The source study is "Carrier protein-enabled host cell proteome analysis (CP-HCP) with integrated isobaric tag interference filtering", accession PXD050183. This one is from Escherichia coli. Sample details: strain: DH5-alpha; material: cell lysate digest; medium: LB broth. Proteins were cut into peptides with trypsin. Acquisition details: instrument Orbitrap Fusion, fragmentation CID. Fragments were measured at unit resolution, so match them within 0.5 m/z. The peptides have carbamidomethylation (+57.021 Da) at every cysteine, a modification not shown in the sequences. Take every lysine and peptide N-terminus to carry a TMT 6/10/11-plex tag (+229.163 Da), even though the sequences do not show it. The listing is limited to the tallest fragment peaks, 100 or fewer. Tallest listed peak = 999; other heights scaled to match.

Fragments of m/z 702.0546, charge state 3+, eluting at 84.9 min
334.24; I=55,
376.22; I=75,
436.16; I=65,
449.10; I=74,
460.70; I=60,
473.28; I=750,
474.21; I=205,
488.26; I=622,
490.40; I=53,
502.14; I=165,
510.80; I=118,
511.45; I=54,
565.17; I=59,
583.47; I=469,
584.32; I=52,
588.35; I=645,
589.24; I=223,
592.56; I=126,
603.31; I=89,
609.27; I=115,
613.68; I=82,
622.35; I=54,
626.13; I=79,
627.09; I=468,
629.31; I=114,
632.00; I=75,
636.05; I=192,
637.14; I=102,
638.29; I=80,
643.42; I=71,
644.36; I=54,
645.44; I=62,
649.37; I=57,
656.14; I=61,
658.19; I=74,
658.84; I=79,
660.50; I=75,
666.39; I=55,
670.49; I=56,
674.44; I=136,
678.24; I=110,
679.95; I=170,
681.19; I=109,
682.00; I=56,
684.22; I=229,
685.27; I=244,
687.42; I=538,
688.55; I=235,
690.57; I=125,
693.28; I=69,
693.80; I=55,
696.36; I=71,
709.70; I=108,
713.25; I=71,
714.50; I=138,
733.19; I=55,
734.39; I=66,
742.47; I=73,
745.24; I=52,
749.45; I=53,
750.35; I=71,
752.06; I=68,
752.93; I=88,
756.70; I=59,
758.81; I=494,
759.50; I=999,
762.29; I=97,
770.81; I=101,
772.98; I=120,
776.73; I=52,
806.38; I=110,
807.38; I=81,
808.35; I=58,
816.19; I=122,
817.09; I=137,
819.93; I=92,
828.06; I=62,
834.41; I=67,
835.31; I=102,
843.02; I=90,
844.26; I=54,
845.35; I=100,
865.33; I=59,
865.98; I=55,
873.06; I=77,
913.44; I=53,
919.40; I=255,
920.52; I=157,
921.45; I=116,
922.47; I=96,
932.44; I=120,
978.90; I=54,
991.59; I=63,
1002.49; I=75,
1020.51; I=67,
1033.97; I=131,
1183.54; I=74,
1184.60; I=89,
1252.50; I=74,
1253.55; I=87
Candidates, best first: {"GYQEVITYSFVDPK": 0.99}
PTMs: only the fixed ones | Theoretical neutral mass: 2103.1294 Da | Mass error: +6.0 ppm | Explained intensity: 40% | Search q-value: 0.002 | Measured neutral mass: 2103.142 Da | Order not fixed by the main ion series: G1-Y2, Q3-V5
Interpreted peaks:
- y2, 473.28
- y3, 588.35
- y4, 687.42
- b11++, 758.81
- b8-H2O++, 583.47
- b9-H2O++, 627.09
- b6, 919.40
- y4 isotope, 688.55
- y3 isotope, 589.24
- y2 isotope, 474.21
- b9++, 636.05
- b6 isotope, 920.52
- b8++, 592.56
- b7++, 510.80
- b5, 806.38
- b10++, 709.70
- y1, 376.22
- b8, 1183.54
- b7, 1020.51
- y5, 834.41
- y12++, 828.06